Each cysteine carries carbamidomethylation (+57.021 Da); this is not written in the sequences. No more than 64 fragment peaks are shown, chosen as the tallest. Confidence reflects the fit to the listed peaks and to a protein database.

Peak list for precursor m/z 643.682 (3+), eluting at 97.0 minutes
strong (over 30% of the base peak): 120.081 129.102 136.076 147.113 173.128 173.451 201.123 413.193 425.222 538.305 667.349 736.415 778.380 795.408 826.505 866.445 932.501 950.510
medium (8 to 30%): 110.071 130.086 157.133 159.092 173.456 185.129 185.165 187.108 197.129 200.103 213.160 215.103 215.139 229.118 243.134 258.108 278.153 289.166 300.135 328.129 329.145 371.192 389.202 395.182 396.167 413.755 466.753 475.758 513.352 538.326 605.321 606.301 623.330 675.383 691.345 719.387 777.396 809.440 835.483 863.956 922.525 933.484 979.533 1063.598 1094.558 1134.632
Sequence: QFHPLIVDIAQEIFMK (high)
Modifications: none
Elemental formula: C91H141N21O23S
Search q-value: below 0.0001
Species: Sulfurospirillum multivorans
Precursor neutral mass: 1928.024 Da
Order not fixed by the main ion series: Q1-H3, P4-L5
Explained peaks:
ion	m/z
H immonium	110.071
F immonium	120.081
y1-H2O	129.102
y1-NH3	130.086
y1	147.113
int IA-CO	157.133
int IA	185.129
int IV-CO	185.165
int VD-CO	187.108
int AQ	200.103
int DI-CO	201.123
int IV	213.160
int VD	215.103
int EI-CO	215.139
int DI	229.118
int EI	243.134
int QE	258.108
y2	278.153
int AQE	329.145
int QEI	371.192
y6-H2O^2+	389.202
b3-H2O	395.182
b3-NH3	396.167
b3	413.193
y3	425.222
b8-H2O^2+	466.753
b8^2+	475.758
y4	538.305
int PLIVD	538.326
b5-H2O	605.321
b5-NH3	606.301
b5	623.330
y5	667.349
b6-NH3	719.387
b6	736.415
y6-H2O	777.396
y6-NH3	778.380
y6	795.408
b7	835.483
y7	866.445
b8-H2O	932.501
b8-NH3	933.484
b8	950.510
y8	979.533
b9	1063.598
y9	1094.558
b10	1134.632

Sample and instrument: Organisms in this study: Sulfurospirillum multivorans and Sulfurospirillum cavolei NBRC 109482. Sample details: material: cells; extract: crude extract, short SDS gel cleanup. Digestion protease: trypsin. Fragmentation by HCD; spectra measured on Orbitrap Fusion.